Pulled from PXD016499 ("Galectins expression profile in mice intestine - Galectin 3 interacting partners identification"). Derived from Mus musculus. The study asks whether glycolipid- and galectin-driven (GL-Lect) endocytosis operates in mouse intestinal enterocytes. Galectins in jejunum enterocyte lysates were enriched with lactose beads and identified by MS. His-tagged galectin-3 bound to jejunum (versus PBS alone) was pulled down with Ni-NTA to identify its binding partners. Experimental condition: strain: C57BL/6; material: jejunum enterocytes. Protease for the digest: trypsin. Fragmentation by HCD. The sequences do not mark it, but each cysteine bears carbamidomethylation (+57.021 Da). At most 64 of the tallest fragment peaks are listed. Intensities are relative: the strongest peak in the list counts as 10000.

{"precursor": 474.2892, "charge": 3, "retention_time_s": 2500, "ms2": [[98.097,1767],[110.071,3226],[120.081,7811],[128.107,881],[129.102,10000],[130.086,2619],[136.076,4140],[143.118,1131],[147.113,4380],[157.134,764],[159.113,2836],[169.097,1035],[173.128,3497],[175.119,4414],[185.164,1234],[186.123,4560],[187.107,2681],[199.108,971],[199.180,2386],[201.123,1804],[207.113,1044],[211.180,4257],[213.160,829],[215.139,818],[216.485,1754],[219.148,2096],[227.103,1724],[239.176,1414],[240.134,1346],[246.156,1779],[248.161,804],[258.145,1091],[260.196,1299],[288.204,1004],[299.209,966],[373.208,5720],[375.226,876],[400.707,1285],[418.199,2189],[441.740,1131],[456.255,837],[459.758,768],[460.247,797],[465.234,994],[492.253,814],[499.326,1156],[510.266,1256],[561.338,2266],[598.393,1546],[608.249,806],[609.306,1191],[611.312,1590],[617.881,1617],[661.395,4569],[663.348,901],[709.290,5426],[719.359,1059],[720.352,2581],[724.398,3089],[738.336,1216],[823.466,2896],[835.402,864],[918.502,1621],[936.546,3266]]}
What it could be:
* VSLGKLVLTHPEK (99%)
Mods: none; Molecular formula: C65H113N17O18; Share of listed intensity explained: 41%; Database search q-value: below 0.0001; Precursor neutral mass: 1419.846 Da; Stretches of unproven order: G4-K5, P11-E12
Identified fragments: 147.11 y1 | 373.21 y3 | 510.27 y4 | 611.31 y5 | 724.40 y6 | 823.47 y7 | 936.55 y8 | 561.34 y10++ | 617.88 y11++ | 661.40 y12++ | 187.11 b2 | 598.39 b6 | 129.10 y1-H2O | 130.09 y1-NH3 | 258.15 y2-H2O | 492.25 y4-H2O | 169.10 b2-H2O | 159.11 a2 | 299.21 LGK internal | 110.07 imm. H